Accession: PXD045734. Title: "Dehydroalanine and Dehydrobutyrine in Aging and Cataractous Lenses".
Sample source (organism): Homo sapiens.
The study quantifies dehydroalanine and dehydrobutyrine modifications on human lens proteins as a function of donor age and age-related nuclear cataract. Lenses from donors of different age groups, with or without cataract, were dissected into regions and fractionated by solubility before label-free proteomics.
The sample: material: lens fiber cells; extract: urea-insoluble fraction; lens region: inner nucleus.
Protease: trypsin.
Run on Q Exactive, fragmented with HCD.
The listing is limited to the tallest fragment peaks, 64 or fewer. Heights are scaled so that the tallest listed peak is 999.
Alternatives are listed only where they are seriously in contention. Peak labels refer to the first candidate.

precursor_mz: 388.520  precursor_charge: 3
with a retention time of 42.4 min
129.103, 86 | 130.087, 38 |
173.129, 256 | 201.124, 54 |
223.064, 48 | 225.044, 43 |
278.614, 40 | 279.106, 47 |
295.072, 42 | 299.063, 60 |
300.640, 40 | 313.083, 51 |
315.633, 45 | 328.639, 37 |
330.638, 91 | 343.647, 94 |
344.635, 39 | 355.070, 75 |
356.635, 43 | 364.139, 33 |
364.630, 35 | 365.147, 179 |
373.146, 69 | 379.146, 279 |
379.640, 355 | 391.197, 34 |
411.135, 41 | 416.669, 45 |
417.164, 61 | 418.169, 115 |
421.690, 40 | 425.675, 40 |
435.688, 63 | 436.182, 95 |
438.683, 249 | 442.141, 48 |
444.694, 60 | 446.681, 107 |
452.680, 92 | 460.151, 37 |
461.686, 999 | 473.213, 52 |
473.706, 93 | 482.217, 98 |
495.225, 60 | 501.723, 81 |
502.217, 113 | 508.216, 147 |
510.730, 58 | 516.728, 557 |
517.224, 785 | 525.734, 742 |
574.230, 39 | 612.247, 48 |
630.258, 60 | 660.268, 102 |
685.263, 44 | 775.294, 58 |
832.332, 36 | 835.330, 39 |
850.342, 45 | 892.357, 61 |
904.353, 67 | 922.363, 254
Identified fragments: nothing assigned
Best candidate: none found
Precursor neutral mass: 1162.538 Da